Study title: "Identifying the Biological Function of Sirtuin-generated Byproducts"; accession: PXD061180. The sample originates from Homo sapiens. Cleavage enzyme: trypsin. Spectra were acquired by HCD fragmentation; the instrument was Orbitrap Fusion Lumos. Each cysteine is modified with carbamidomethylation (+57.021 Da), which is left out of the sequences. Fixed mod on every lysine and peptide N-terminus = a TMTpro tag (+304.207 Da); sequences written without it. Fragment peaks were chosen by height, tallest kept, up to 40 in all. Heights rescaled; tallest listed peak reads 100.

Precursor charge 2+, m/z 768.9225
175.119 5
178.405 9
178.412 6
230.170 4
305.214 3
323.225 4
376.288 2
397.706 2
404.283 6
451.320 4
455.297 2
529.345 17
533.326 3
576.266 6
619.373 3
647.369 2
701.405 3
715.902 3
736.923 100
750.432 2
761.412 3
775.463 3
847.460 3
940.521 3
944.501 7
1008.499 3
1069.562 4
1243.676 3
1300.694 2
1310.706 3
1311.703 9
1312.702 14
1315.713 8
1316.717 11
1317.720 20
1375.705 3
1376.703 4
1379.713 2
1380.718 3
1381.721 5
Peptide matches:
#1 VENM(ox)VDQLLR 90%
Modified residues: oxidation on M4
Formula: C59[13C]7H114N16[15N]2O21S
Theoretical neutral mass: 1535.8302 Da
Error: +0.1 ppm
Intensity explained: 53%
Bonds covered: 5 of 9
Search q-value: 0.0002
Protein match: Isoleucine--tRNA ligase, cytoplasmic (IARS1, P41252)
Protein positions: 419-428
Organism: Homo sapiens
Neutral mass: 1535.830 Da
Stretches of unproven order: M4-D6, Q7-L9
Fragment annotation: 736.92 parent-CH4SO++, 529.35 y4+, 944.50 b6-CH4SO+, 404.28 b1+, 175.12 y1+, 1069.56 y9-CH4SO+, 305.21 whole tag, 940.52 y8-CH4SO+, 619.37 a3+, 1008.50 b6+, 533.33 b2+, 376.29 a1+, 647.37 b3+